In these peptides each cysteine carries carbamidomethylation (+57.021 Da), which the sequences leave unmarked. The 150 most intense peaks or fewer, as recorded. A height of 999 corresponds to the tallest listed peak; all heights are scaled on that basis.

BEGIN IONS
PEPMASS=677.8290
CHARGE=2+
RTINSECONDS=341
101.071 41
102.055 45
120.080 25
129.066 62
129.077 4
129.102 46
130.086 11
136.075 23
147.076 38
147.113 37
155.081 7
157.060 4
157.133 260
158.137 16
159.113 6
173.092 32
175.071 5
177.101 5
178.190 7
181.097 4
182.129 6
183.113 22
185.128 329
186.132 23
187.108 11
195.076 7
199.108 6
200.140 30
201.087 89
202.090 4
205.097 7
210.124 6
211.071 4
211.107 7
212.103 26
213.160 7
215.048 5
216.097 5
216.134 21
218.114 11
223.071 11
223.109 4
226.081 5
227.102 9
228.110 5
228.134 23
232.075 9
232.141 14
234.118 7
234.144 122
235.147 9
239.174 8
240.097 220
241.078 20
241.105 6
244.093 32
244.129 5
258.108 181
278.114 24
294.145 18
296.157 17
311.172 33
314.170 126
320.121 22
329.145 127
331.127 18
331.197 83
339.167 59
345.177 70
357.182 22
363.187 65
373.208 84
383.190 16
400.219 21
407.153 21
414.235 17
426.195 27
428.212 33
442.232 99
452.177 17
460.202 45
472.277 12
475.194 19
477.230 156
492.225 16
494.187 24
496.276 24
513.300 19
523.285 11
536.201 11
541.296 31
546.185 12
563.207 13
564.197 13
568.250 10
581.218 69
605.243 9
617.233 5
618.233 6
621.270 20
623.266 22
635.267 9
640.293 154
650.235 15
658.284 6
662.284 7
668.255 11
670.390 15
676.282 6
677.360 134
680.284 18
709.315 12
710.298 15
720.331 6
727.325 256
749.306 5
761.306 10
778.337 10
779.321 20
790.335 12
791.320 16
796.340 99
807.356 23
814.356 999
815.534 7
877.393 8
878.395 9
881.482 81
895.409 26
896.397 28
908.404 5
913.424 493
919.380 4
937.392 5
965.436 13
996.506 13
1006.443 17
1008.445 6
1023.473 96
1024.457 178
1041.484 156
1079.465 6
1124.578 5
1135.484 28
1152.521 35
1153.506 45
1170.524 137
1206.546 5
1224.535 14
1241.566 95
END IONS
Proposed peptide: LAEQVSSYNESK (confident)
Modifications: none
Elemental formula: C57H91N15O23
Intensity explained: 79%
Bond coverage: 11 of 11
Neutral mass: 1353.643 Da
Residues the ladder does not order: none
Peak assignments: 101.071 (imm Q), 102.055 (imm E), 129.102 (y1-H2O+), 130.086 (y1-NH3+), 136.075 (imm Y), 147.076 (int SS-CO), 147.113 (y1+), 157.060 (int SS-H2O), 157.133 (a2+), 158.137 (a2+ isotope), 159.113 (int VS-CO), 173.092 (int AE-CO), 175.071 (int SS), 185.128 (b2+), 186.132 (b2+ isotope), 187.108 (int VS), 200.140 (int QV-CO), 201.087 (int AE), 202.090 (int AE isotope), 216.097 (int NE-CO), 216.134 (y2-H2O+), 226.081 (int NE-H2O), 228.134 (int QV), 234.144 (y2+), 235.147 (y2+ isotope), 240.097 (int EQ-H2O), 244.093 (int NE), 258.108 (int EQ), 278.114 (int YN), 296.157 (b3-H2O+), 314.170 (b3+), 329.145 (int AEQ), 331.127 (int NES), 345.177 (y3-H2O+), 363.187 (y3+), 407.153 (int YNE), 414.235 (a4+), 428.212 (int AEQV), 442.232 (b4+), 452.177 (int SSYN), 460.202 (y4-NH3+), 477.230 (y4+), 494.187 (int SYNE), 513.300 (a5+), 523.285 (b5-H2O+), 541.296 (b5+), 623.266 (y5-NH3+), 640.293 (y5+), 709.315 (y6-H2O+), 710.298 (y6-NH3+), 727.325 (y6+), 796.340 (y7-H2O+), 814.356 (y7+), 895.409 (y8-H2O+), 896.397 (y8-NH3+), 913.424 (y8+), 1023.473 (y9-H2O+), 1024.457 (y9-NH3+), 1041.484 (y9+), 1152.521 (y10-H2O+), 1153.506 (y10-NH3+), 1170.524 (y10+), 1224.535 (y11-NH3+), 1241.566 (y11+)

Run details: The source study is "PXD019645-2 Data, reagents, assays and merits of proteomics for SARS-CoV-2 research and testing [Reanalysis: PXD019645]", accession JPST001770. The proteins had been digested by trypsin. Acquisition was done on Orbitrap Fusion Lumos.